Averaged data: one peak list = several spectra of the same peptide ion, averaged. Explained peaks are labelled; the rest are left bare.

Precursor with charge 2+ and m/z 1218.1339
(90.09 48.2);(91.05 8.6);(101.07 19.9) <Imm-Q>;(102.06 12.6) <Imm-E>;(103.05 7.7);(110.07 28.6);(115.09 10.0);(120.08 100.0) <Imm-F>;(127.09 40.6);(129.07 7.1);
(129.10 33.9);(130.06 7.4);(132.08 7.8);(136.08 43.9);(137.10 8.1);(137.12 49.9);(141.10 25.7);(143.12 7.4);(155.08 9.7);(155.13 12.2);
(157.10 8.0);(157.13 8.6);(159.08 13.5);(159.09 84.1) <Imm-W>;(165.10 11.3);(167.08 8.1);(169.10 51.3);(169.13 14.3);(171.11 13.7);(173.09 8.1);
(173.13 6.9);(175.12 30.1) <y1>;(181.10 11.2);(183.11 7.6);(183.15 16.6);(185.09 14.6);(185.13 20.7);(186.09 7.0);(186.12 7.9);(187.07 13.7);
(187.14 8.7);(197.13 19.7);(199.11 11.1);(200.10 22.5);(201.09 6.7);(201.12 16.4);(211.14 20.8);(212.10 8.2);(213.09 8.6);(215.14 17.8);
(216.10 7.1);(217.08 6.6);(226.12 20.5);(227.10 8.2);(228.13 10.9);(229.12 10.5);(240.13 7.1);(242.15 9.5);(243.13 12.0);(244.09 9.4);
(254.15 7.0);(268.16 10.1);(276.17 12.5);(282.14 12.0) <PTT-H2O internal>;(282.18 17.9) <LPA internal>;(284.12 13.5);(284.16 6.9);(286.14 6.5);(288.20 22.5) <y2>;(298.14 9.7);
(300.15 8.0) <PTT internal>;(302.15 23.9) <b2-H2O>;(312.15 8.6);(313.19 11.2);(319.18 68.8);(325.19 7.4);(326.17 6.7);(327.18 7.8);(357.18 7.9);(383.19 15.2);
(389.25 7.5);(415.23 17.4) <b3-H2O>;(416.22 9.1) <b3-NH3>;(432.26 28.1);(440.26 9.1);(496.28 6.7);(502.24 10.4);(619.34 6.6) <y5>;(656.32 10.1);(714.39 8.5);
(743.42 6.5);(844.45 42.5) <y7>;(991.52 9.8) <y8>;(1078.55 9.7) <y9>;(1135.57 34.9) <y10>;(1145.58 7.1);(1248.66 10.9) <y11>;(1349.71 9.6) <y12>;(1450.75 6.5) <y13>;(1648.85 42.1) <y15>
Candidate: FK(co2)LPAWPTTTIGSFPQTTEIR (99%)
Bond coverage: 11 of 20
Source protein: 5-methyltetrahydropteroyltriglutamate--homocysteine methyltransferase (metE, P25665)
Taxon: Escherichia coli
Order taken from the database: F1-W6, P7-T8, P15-Q16, T17-E19

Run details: The sample was sourced from Escherichia coli. The fragmentation method was HCD.